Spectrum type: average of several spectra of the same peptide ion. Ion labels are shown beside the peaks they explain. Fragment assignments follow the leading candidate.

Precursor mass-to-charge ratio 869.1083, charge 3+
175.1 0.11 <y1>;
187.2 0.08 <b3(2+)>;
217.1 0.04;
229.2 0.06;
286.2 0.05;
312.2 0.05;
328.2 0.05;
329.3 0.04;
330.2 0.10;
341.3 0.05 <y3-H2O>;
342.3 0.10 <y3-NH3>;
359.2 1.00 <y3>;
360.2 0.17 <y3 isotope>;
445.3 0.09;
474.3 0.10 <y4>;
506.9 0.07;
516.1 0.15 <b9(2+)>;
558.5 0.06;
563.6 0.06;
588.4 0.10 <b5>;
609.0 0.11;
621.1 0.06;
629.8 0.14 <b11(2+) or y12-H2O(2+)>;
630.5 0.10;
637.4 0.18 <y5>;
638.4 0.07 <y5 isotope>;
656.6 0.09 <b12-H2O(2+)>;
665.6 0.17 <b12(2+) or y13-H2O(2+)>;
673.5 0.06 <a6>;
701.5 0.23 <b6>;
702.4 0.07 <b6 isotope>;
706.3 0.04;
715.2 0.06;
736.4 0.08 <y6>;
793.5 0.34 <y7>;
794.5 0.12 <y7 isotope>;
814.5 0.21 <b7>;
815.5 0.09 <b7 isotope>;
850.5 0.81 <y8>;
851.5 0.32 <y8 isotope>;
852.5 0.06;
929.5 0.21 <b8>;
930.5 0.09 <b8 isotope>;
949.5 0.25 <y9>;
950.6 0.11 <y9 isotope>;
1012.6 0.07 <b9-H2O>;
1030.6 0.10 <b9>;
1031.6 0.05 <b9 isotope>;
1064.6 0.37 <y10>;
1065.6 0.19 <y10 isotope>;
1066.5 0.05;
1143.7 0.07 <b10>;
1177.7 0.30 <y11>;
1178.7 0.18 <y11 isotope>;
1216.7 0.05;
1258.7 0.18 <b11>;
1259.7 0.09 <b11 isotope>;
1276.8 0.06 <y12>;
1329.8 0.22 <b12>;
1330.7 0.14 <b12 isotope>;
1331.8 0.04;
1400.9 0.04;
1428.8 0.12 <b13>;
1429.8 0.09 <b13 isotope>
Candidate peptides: {"TRDSQILDTLDAVLDVGGVYDPSR": 0.99}
Intensity explained: 86%

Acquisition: Sample: Zea mays. The method of fragmentation was HCD. Fragment tolerance: 0.5 m/z.